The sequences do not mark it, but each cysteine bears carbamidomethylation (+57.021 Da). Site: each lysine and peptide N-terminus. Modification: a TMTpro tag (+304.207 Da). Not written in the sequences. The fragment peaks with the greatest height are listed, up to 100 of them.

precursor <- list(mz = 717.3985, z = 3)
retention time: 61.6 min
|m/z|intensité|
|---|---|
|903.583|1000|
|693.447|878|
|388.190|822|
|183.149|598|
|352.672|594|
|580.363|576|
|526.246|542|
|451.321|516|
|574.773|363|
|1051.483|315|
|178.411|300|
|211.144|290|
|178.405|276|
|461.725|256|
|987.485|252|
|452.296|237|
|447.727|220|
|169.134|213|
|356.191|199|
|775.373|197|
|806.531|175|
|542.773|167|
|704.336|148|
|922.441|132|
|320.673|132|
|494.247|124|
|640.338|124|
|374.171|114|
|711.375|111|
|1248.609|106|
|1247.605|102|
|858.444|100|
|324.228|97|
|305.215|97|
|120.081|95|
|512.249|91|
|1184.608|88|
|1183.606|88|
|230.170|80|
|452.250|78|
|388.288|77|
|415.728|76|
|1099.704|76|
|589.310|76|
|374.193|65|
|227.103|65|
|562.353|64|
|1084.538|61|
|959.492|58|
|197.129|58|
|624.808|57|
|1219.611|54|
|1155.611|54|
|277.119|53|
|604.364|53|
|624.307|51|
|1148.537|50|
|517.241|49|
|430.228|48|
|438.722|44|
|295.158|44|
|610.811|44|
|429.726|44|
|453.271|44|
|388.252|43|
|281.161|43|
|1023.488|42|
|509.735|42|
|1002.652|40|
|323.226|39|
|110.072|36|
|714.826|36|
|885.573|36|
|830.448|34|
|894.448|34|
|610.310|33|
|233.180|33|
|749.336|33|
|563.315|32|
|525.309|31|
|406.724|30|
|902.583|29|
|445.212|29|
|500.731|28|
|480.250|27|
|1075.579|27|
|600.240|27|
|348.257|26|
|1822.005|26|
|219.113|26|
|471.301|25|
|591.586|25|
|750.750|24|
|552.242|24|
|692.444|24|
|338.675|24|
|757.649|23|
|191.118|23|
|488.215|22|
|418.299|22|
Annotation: 451.321: y1, 580.363: y2, 693.447: y3, 806.531: y4, 903.583: y5, 452.296: y5 2+, 1002.652: y6, 1099.704: y7, 452.250: b1, 589.310: b2, 295.158: b2 2+, 704.336: b3, 352.672: b3 2+, 775.373: b4, 388.190: b4 2+, 922.441: b5, 461.725: b5 2+, 1051.483: b6, 526.246: b6 2+, 1148.537: b7, 574.773: b7 2+, 1247.605: b8, 624.307: b8 2+, 562.353: y2-H2O, 885.573: y5-H2O, 525.309: b2-CH4SO, 640.338: b3-CH4SO, 711.375: b4-CH4SO, 858.444: b5-CH4SO, 987.485: b6-CH4SO, 517.241: b6-H2O 2+, 1084.538: b7-CH4SO, 1183.606: b8-CH4SO, 894.448: a5, 1023.488: a6, 1219.611: a8, 169.134: internal PV-CO, 183.149: internal PI-CO, 191.118: internal AF-CO, 197.129: internal PV, 211.144: internal PI, 219.113: internal AF, 227.103: internal EP, 277.119: internal FE, 324.228: internal PIL, 374.171: internal FEP, 445.212: internal AFEP, 453.271: internal PILE, 110.072: immonium H, 120.081: immonium F, 305.215: tag ion, 624.808: b8 2+ M+1, 1184.608: b8-CH4SO M+1, 1248.609: b8 M+1
Proposed peptide: M(+15.99)HDAFEPVPILEK (0.99)
Mods: oxidation on M1
Formula: C86[13C]14H158N18[15N]4O27S
Theoretical neutral mass: 2149.1739 Da
Bond coverage: 12 of 12
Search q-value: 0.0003
Protein match: Vam6/Vps39-like protein (VPS39, Q96JC1)
Protein positions: 1-13
Species: Homo sapiens
Measured neutral mass: 2149.174 Da

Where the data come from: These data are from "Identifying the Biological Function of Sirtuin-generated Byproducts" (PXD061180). Derived from Homo sapiens. Sample details: strain: HCT116; material: cell lysate; extract: soluble fraction after 48-58 °C heat gradient; multiplexed treatments: water control, O-acetyl-ADP-ribose, ADP-ribose, nicotinamide, NAD, AMP (1 mM each). Digestion was done with trypsin. Recorded with HCD fragmentation (instrument: Orbitrap Fusion Lumos).